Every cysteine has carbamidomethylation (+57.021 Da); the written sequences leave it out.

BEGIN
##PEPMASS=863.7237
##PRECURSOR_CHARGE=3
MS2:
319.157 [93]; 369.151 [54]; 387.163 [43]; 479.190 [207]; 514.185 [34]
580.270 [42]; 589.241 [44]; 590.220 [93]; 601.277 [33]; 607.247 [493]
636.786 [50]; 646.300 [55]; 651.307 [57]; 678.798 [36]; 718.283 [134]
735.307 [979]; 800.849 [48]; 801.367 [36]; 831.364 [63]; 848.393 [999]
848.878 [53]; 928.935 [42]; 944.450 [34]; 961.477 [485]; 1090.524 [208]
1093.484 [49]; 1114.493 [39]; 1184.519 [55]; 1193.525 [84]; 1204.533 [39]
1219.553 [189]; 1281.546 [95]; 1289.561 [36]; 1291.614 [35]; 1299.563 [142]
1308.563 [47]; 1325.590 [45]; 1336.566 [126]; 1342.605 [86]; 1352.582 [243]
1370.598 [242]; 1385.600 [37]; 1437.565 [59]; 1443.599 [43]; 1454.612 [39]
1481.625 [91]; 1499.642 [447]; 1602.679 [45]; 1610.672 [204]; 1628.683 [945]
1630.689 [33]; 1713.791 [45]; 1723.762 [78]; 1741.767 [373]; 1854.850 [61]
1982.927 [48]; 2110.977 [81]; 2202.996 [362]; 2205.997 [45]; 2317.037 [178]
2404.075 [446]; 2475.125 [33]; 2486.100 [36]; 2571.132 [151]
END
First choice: NASNPLAHYDDTAEEILQQCDGK [confident]
Protein match: Cystathionine beta-synthase (Cbs, Q91WT9) | Organism: Mus musculus
What each peak is: 319.157 -> y3 | 479.190 -> y4 | 607.247 -> y5 | 735.307 -> y6 | 848.393 -> y7 | 961.477 -> y8 | 1090.524 -> y9 | 1219.553 -> y10 | 2202.996 -> y19 | 2317.037 -> y20 | 2404.075 -> y21 | 2475.125 -> y22 | 387.163 -> b4 | 1299.563 -> b12 | 1370.598 -> b13 | 1499.642 -> b14 | 1628.683 -> b15 | 1741.767 -> b16 | 1854.850 -> b17 | 1982.927 -> b18 | 2110.977 -> b19 | 1193.525 -> b21²⁺ | 589.241 -> y5-H2O | 590.220 -> y5-NH3 | 718.283 -> y6-NH3 | 831.364 -> y7-NH3 | 944.450 -> y8-NH3 | 601.277 -> y10-H2O²⁺ | 1093.484 -> y19-NH3²⁺ | 369.151 -> b4-H2O | 580.270 -> b6-NH3 | 651.307 -> b7-NH3 | 1281.546 -> b12-H2O | 1352.582 -> b13-H2O | 1481.625 -> b14-H2O | 1610.672 -> b15-H2O | 1723.762 -> b16-H2O | 1184.519 -> b21-H2O²⁺ | 1342.605 -> a13

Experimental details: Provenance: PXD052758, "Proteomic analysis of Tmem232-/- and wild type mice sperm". Species of origin: Mus musculus. Sample conditions: material: sperm from caudal epididymis; time: 8 weeks old; multiplexed genotypes: Tmem232 knockout and wild type. Digestion: trypsin. Instrument = timsTOF Pro. These are deconvoluted peaks, so an ion of higher charge, the precursor included, can appear at its 1+ m/z.